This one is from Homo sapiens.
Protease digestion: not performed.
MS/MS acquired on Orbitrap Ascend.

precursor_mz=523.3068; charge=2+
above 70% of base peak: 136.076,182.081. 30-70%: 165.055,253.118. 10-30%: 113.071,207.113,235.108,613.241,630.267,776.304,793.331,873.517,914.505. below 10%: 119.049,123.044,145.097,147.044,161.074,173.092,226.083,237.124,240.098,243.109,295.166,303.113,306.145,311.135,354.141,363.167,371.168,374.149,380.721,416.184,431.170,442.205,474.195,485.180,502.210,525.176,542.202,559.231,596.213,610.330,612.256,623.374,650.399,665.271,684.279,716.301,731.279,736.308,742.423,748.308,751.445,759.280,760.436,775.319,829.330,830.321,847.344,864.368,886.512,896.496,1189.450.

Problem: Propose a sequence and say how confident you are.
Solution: TALHKVTYL [0.99]

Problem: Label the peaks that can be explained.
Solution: y2 = 295.166, y5 = 623.374, y6 = 760.436, y6 2+ = 380.721, y7 = 873.517, b2 = 173.092, b6 = 650.399, b7 = 751.445, b8 = 914.505, y6-H2O = 742.423, b8-H2O = 896.496, a2 = 145.097, a8 = 886.512, immonium Y = 136.076
Apparently also in the isolation window: GMNQQAYAY, 2+, precursor 523.23. Ions: y1 = 182.081, y2 = 253.118, b3 = 303.113, y3 = 416.184, b4 = 431.170, b5 = 559.231, b6 = 630.267, b7 = 793.331, b8 = 864.368